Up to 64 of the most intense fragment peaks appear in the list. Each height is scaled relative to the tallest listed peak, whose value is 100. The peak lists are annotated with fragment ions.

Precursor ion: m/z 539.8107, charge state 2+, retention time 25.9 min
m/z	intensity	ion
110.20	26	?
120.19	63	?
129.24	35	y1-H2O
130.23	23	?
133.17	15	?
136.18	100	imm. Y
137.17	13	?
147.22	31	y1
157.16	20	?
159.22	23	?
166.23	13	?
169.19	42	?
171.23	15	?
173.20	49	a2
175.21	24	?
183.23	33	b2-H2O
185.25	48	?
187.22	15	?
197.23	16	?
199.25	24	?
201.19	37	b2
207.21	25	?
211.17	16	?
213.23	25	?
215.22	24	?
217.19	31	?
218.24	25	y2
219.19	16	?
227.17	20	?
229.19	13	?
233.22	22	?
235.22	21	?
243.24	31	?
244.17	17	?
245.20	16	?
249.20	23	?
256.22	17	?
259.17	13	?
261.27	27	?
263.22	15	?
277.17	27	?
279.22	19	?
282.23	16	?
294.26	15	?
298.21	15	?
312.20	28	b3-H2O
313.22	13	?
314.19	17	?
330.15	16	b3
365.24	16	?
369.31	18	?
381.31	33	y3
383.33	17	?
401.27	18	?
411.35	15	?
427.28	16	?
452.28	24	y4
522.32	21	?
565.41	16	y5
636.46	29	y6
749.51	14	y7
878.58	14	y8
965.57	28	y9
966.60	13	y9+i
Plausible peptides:
1. ISEIALAYAK (0.99)
Modifications: none
Chemical formula: C50H83N11O15
Precursor error: -0.2 ppm
Share of listed intensity explained: 35%
Source protein: Delta-aminolevulinic acid dehydratase (413708, A0A7M7GSZ8)
Neutral mass: 1077.607 Da
Stretches of unproven order: none

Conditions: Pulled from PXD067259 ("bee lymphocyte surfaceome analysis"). The analysed material came from Apis mellifera. Experimental condition: material: hemocytes; extract: cell-surface tryptic shaving peptides. Proteins were digested with trypsin. MS/MS on Orbitrap Exploris 240, fragmentation by HCD. Low-resolution MS/MS; allow 0.5 m/z on fragment masses.